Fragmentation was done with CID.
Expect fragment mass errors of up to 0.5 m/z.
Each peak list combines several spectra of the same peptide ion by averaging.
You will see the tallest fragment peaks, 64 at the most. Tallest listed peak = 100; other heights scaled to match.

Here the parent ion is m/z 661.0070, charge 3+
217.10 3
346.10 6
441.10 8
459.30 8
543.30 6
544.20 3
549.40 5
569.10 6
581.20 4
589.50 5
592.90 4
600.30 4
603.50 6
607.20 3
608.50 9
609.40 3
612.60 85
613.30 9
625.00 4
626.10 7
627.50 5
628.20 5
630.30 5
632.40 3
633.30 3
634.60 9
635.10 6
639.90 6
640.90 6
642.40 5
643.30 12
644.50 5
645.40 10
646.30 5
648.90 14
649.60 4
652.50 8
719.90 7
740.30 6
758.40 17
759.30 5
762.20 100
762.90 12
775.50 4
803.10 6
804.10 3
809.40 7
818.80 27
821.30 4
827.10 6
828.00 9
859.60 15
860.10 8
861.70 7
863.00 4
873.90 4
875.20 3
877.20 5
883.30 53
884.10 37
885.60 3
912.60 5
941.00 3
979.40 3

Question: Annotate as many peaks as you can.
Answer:
217.10 → b(2)
346.10 → b(3)
441.10 → b(4)-H2O
459.30 → b(4)
543.30 → y(5)
612.60 → y(11)²⁺
634.60 → b(10)²⁺
645.40 → b(5)
646.30 → b(5) M+1
719.90 → b(12)²⁺
758.40 → b(6)
759.30 → b(6) M+1
762.20 → y(13)²⁺
818.80 → y(14)²⁺
883.30 → y(15)²⁺

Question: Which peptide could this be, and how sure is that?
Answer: TDELWLPFHEGIPEVAK
Assignment confidence: confident
Other possibilities: -

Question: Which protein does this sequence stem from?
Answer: Putative phospholipase A2 (plg7, Q9URV1), residues 65 to 81.

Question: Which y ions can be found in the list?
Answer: y5, y11, y13, y14 and y15.

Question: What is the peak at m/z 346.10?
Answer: You are looking at b(3) at m/z 346.10, which corresponds to the first 3 residues (TDE), charge 1+.